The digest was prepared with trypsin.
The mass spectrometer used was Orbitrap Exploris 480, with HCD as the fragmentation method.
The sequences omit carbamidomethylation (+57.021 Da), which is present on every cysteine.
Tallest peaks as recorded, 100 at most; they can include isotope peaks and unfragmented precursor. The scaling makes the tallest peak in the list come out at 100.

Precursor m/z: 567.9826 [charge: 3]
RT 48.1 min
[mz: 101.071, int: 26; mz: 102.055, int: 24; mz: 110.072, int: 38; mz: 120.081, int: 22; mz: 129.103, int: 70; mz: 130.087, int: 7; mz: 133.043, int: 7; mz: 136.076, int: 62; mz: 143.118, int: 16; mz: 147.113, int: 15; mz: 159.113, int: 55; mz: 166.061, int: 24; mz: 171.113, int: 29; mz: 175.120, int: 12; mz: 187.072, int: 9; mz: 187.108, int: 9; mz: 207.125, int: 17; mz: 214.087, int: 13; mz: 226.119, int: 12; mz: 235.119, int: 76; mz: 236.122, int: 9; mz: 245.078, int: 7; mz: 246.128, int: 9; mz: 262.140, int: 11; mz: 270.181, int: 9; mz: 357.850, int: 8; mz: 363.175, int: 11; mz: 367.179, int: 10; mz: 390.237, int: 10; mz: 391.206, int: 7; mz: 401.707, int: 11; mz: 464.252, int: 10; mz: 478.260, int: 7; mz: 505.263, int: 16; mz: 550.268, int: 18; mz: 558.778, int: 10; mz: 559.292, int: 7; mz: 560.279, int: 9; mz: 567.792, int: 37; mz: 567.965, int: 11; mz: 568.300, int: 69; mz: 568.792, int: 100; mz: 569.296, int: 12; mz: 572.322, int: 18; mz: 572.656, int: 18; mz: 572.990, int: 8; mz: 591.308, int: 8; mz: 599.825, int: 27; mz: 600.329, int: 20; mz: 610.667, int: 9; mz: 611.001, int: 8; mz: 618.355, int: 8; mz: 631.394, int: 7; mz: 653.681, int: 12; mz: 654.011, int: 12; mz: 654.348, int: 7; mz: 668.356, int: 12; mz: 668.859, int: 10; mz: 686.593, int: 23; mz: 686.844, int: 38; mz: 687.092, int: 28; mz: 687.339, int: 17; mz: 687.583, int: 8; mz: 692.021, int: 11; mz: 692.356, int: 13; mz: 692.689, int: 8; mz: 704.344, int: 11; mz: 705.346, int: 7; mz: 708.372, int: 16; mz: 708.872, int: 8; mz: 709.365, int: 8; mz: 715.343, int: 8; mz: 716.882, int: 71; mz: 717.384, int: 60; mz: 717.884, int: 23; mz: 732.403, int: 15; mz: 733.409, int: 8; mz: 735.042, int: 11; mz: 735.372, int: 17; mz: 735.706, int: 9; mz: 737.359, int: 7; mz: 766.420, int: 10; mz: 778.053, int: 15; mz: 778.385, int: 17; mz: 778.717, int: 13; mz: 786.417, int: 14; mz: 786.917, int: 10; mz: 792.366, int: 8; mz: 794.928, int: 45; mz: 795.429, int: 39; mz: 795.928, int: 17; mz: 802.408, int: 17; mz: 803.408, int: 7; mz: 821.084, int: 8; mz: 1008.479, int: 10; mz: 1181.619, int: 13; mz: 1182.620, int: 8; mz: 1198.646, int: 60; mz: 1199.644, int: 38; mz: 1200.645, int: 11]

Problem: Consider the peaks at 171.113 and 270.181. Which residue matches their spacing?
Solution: That is a gap of 99.068, so it matches valine (V) (residue mass 99.068).

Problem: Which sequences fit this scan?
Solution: LGVPHPLQQNLDKDK
Reliability: very strong, 99%
Competing matches: none found

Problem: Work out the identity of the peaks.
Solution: 101.071 imm Q; 110.072 imm H; 129.103 y1-H2O; 130.087 y1-NH3; 143.118 a2; 147.113 y1; 171.113 b2; 187.108 y3-NH3^2; 262.140 y2; 270.181 b3; 390.237 y3; 478.260 y12^3; 505.263 y4; 591.308 y10-NH3^2; 599.825 y10^2; 600.329 y10^2+i; 668.356 y11^2; 668.859 y11^2+i; 708.372 y12-NH3^2; 708.872 y12-NH3^2+i; 716.882 y12^2; 717.384 y12^2+i; 717.884 y12^2+2i; 766.420 y13^2; 786.417 y14-NH3^2; 786.917 y14-NH3^2+i; 794.928 y14^2; 795.429 y14^2+i; 795.928 y14^2+2i; 1181.619 y10-NH3; 1182.620 y10-NH3+i; 1198.646 y10; 1199.644 y10+i; 1200.645 y10+2i